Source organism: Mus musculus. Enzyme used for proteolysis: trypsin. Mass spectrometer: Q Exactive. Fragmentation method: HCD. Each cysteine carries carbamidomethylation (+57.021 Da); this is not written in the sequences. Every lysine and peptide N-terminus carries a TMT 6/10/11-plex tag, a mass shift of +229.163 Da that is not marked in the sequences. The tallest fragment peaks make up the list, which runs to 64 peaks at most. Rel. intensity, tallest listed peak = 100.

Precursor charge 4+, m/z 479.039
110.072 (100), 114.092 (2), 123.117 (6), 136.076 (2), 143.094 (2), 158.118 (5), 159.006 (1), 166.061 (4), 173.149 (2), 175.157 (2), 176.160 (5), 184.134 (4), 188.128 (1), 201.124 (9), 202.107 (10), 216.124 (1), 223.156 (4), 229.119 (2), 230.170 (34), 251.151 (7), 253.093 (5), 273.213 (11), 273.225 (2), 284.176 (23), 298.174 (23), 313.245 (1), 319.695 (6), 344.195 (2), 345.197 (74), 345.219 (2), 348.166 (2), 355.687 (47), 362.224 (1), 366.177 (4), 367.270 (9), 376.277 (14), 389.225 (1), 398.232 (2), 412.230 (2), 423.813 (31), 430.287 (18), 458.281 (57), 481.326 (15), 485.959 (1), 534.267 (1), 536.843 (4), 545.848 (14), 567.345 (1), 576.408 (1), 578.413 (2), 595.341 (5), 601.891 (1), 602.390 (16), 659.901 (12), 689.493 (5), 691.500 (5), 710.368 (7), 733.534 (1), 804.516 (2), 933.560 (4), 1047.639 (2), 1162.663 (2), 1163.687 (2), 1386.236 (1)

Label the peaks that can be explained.
376.277 y1 +K, 733.534 y2 +K, 367.270 y2++, 423.813 y3++ +I, 481.326 y4++ +D, 545.848 y5++ +E, 602.390 y6++ +L, 659.901 y7++ +N[Deamidated], 485.959 y8+++ +H, 345.197 b1 +D, 458.281 b2 +I, 595.341 b3 +H, 298.174 b3++, 710.368 b4 +N[Deamidated], 355.687 b4++, 412.230 b5++ +L, 534.267 b7++ +ED, 536.843 y5-H2O++, 430.287 a2, 567.345 a3, 201.124 internal N[Deamidated]L-CO, 223.156 internal IH-CO, 229.119 internal N[Deamidated]L, 251.151 internal IH, 253.093 internal HN[Deamidated], 366.177 internal IHN[Deamidated], 110.072 imm H, 230.170 intact tag

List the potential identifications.
DIHN[Deamidated]LEDIKK 0.99

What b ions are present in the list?
b1, b2, b3, b4, b5 and b7.

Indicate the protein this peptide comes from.
Laminin subunit gamma-1 (Lamc1, P02468), residues 1583 to 1592.

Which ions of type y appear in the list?
y1, y2, y3, y4, y5, y6, y7 and y8.